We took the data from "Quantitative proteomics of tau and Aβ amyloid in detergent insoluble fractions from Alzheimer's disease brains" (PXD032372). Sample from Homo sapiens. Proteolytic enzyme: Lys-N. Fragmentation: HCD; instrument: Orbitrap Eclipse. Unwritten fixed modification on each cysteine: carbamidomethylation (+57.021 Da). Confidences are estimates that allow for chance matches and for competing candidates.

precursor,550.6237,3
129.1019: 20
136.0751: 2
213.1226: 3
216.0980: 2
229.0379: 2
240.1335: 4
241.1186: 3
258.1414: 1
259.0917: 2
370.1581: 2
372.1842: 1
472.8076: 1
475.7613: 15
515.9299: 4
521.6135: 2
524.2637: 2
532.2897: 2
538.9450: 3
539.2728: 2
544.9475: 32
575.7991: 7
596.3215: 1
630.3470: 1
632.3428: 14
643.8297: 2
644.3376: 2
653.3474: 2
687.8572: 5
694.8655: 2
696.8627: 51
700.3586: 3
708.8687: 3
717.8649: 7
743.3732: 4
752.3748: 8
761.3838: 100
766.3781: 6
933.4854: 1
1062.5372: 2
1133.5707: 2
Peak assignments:
136.0751  imm(Y)
216.0980  y2-H2O
240.1335  b2-H2O
241.1186  b2-NH3
258.1414  b2
259.0917  EE internal
370.1581  b3-NH3
475.7613  y7²⁺
544.9475  precursor-NH3³⁺
575.7991  y9²⁺
632.3428  y10²⁺
643.8297  b10-NH3²⁺
687.8572  y11-H2O²⁺
696.8627  y11²⁺
752.3748  y12-H2O²⁺
761.3838  y12²⁺
933.4854  y7-NH3
1062.5372  y8-NH3
1133.5707  y9-NH3
Putative IDs: {"KEEIAEYRRQLQS": "90%"}
Chemical formula: C70H116N22O24; Monoisotopic mass: 1648.8533 Da; Error: -2.4 ppm; Bond coverage: 5 of 12; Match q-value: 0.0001; Species: Homo sapiens; Precursor neutral mass: 1648.849 Da